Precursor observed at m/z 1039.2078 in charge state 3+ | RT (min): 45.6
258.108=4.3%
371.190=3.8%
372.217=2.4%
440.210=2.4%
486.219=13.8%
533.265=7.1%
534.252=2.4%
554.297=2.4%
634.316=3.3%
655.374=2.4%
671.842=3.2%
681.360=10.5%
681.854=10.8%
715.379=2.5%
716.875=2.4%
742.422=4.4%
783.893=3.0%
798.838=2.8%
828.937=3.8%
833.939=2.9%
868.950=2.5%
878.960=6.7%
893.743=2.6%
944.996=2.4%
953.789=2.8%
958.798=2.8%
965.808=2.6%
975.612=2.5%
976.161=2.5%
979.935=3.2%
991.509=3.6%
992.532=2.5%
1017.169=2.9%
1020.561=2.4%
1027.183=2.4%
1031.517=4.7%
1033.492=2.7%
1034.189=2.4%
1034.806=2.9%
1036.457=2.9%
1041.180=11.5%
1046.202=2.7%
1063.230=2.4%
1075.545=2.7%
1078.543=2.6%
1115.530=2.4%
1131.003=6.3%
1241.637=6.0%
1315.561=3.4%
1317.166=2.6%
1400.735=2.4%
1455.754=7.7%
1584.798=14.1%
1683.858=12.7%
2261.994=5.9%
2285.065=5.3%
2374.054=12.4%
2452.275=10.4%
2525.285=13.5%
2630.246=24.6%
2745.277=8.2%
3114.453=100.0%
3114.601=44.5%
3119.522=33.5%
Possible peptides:
  YGAADRPVLQGVDLEVAPGEFLAITGASGGGK | 0.90
Modifications: none
Formula: C138H219N37O45
Theoretical neutral mass: 3114.5986 Da
Precursor error: +1.0 ppm
Matched intensity: 18%
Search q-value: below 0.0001
Residues the ladder does not order: Y1-V12, P18-I24, G26-K32
Labelled peaks: 1584.798 is b15; 1683.858 is b16; 681.360 is y15²⁺; 1455.754 is b14; 533.265 is y7; 878.960 is y19-NH3²⁺; 1241.637 is b24²⁺; 634.316 is y8; 671.842 is b13²⁺; 783.893 is b15-H2O²⁺; 833.939 is b16-NH3²⁺; 1078.543 is y23-NH3²⁺; 868.950 is b17-H2O²⁺; 944.996 is y20²⁺; 716.875 is y16²⁺

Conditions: Sample source (organism): Caulobacter vibrioides NA1000. Sample details: strain: NA1000; material: whole cells. Enzyme: trypsin. Run on timsTOF Pro.